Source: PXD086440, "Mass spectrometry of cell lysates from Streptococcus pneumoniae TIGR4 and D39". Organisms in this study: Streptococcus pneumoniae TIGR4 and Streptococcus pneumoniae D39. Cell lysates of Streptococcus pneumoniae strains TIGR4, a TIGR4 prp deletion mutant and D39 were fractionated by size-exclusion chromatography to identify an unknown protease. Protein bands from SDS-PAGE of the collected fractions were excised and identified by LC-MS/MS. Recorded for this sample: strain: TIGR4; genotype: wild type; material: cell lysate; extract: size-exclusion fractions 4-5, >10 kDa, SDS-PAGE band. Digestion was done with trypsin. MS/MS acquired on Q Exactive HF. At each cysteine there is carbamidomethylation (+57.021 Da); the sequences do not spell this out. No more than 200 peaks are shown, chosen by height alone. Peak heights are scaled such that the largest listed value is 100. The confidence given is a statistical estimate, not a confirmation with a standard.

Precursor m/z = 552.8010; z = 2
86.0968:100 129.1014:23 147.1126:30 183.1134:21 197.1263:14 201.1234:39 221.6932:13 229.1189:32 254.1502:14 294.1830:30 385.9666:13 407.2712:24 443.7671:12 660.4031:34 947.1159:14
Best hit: LDSEGPVIFK
Estimated confidence: firm
Mods: none
Elemental formula: C51H81N11O16
Cleavages seen: 5 of 9
From protein: Capsular polysaccharide biosynthesis protein Cps4E (cps4E, A0A0H2UNI5)
Location: 47-56
Taxon: Streptococcus pneumoniae
Order not shown by the fragments: L1-D2, S3-E4, G5-V7
Fragment matches:
| m/z | ion |
|---|---|
| 147.11 | y1 |
| 294.18 | y2 |
| 407.27 | y3 |
| 660.40 | y6 |
| 229.12 | b2 |
| 129.10 | y1-H2O |
| 201.12 | a2 |
| 254.15 | int GPV |
| 86.10 | imm L/I |